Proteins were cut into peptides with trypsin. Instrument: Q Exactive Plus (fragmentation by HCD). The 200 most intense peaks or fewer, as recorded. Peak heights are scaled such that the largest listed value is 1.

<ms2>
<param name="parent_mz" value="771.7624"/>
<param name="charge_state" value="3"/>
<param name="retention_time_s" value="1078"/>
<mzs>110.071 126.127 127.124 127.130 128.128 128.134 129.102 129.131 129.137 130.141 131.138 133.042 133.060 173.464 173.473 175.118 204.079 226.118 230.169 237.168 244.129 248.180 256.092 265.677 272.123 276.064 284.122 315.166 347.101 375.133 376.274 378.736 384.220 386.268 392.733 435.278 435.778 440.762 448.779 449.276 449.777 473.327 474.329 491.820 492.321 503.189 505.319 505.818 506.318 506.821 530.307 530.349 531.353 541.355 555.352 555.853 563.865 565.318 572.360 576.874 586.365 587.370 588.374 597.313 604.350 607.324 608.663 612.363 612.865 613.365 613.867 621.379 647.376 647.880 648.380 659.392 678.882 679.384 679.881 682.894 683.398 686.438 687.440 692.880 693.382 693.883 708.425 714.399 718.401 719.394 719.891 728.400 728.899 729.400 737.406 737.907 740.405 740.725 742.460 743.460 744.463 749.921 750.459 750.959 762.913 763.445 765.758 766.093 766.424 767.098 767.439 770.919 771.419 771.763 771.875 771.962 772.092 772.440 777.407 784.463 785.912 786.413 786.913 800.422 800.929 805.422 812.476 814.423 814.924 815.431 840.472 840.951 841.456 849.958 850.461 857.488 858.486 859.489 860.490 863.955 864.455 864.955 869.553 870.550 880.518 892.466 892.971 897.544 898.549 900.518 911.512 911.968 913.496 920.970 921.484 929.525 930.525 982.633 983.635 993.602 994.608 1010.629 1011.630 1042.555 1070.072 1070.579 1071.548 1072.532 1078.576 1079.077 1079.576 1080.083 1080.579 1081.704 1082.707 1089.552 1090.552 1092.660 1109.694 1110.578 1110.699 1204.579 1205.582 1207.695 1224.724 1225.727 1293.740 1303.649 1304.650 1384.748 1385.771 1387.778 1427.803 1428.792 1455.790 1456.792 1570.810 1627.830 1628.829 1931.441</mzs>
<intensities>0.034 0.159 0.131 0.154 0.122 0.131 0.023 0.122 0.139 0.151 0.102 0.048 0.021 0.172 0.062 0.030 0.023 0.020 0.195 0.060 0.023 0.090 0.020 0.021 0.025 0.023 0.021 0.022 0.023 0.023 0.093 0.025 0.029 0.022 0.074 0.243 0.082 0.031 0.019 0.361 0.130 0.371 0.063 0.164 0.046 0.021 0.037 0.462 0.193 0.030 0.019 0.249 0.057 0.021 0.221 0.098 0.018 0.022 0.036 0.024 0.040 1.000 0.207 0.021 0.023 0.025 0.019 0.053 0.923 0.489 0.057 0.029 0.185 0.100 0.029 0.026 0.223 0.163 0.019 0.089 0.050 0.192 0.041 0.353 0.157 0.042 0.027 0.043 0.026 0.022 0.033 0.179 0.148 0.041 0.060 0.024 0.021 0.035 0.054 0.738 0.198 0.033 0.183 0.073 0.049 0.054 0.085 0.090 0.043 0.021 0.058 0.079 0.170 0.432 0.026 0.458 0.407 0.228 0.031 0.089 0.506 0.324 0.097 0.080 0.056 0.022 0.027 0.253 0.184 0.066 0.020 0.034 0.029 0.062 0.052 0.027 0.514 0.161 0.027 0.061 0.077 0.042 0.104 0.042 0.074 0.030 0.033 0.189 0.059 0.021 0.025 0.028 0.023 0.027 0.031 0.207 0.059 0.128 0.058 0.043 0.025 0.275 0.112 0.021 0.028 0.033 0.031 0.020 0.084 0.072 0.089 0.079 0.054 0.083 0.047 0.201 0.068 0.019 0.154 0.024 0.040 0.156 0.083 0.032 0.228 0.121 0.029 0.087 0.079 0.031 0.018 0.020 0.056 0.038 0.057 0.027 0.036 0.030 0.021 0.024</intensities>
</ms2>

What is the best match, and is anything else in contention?
(tmt)-RVQGNLIVDC(cam)AN(deam)GVGGPK(tmt) (99%)

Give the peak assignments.
376.274: y1, 473.327: y2, 237.168: y2^2, 530.349: y3, 265.677: y3^2, 587.370: y4, 686.438: y5, 743.460: y6, 858.486: y7, 929.525: y8, 1089.552: y9, 1204.579: y10, 1303.649: y11, 386.268: b1, 784.463: b5, 392.733: b5^2, 897.544: b6, 449.276: b6^2, 1010.629: b7, 505.818: b7^2, 1109.694: b8, 555.352: b8^2, 1224.724: b9, 612.865: b9^2, 1384.748: b10, 692.880: b10^2, 1455.790: b11, 728.400: b11^2, 1570.810: b12, 785.912: b12^2, 1627.830: b13, 814.423: b13^2, 863.955: b14^2, 892.466: b15^2, 920.970: b16^2, 1072.532: y9-NH3, 767.439: b5-NH3, 384.220: b5-NH3^2, 880.518: b6-NH3, 440.762: b6-NH3^2, 993.602: b7-NH3, 1092.660: b8-NH3, 1207.695: b9-NH3, 604.350: b9-NH3^2, 719.394: b11-H2O^2, 719.891: b11-NH3^2, 805.422: b13-H2O^2, 911.968: b16-H2O^2, 869.553: a6, 982.633: a7, 1081.704: a8, 1427.803: a11, 765.758: precursor-H2O^3, 771.763: precursor^3, 272.123: int(N(deam)GV), 276.064: int(DC(cam)), 347.101: int(DC(cam)A), 375.133: int(VDC(cam)), 133.042: Imm-C(cam), 230.169: whole tag, 126.127: reporter, 127.124: reporter, 127.130: reporter, 128.128: reporter, 128.134: reporter, 129.131: reporter, 129.137: reporter, 130.141: reporter, 131.138: reporter, 449.777: b6^2 isotope, 474.329: y2 isotope, 506.318: b7^2 isotope, 506.821: b7^2 2nd isotope, 531.353: y3 isotope, 555.853: b8^2 isotope, 588.374: y4 isotope, 613.365: b9^2 isotope, 613.867: b9^2 2nd isotope, 687.440: y5 isotope, 693.382: b10^2 isotope, 693.883: b10^2 2nd isotope, 728.899: b11^2 isotope, 729.400: b11^2 2nd isotope, 744.463: y6 isotope, 766.093: precursor-H2O^3 isotope, 766.424: precursor-H2O^3 2nd isotope, 772.092: precursor^3 isotope, 786.413: b12^2 isotope, 786.913: b12^2 2nd isotope, 814.924: b13^2 isotope, 815.431: b13^2 2nd isotope, 859.489: y7 isotope, 860.490: y7 2nd isotope, 864.455: b14^2 isotope, 864.955: b14^2 2nd isotope, 870.550: a6 isotope, 892.971: b15^2 isotope, 898.549: b6 isotope, 930.525: y8 isotope, 983.635: a7 isotope, 994.608: b7-NH3 isotope, 1011.630: b7 isotope, 1082.707: a8 isotope, 1090.552: y9 isotope, 1110.699: b8 isotope, 1205.582: y10 isotope, 1225.727: b9 isotope, 1304.650: y11 isotope, 1456.792: b11 isotope, 1628.829: b13 isotope

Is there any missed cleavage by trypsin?
Count: 1. Location: after R1.

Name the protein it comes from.
Phosphoacetylglucosamine mutase (CTHT_0052760, G0SDR9, Chaetomium thermophilum), residues 209 to 226.

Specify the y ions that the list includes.
y1, y2, y3, y4, y5, y6, y7, y8, y9, y10 and y11.